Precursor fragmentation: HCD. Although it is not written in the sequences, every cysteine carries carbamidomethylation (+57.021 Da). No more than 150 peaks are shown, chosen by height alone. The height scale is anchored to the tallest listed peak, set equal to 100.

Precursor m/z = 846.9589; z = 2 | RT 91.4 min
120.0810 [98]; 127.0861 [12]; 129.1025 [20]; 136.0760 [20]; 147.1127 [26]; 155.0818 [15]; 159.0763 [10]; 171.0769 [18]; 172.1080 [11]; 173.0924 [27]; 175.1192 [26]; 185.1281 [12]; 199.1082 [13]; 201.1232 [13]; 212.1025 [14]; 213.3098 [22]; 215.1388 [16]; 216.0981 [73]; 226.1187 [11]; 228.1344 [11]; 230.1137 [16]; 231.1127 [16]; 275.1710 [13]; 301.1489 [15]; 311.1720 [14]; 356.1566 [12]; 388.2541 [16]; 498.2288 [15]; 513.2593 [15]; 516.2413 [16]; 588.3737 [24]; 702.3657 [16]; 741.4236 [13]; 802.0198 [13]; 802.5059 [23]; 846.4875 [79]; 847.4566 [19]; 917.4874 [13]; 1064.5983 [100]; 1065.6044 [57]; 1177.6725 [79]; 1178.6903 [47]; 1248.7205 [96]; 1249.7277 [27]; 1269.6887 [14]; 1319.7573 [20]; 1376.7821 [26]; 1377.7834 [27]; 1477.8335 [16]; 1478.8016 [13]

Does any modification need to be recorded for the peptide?
Yes (deamidation on N8).

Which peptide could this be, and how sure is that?
TNTGAALN(+0.98)FTLSLLQK, very strong

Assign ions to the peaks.
m/z 147.1127: y1 +K
m/z 275.1710: y2 +Q
m/z 388.2541: y3 +L
m/z 588.3737: y5 +SL
m/z 802.5059: y7 +TL
m/z 1064.5983: y9 +N(+0.98)F
m/z 1177.6725: y10 +L
m/z 1248.7205: y11 +A
m/z 1319.7573: y12 +A
m/z 1376.7821: y13 +G
m/z 1477.8335: y14 +T
m/z 216.0981: b2 +TN
m/z 516.2413: b6
m/z 129.1025: y1-H2O
m/z 356.1566: b4-H2O
m/z 498.2288: b6-H2O
m/z 159.0763: int TG
m/z 185.1281: int AL
m/z 201.1232: int LS
m/z 212.1025: int TGA-H2O
m/z 215.1388: int TL
m/z 230.1137: int TGA
m/z 301.1489: int TGAA
m/z 120.0810: imm F
m/z 1065.6044: y9 iso1
m/z 1249.7277: y11 iso1
m/z 1377.7834: y13 iso1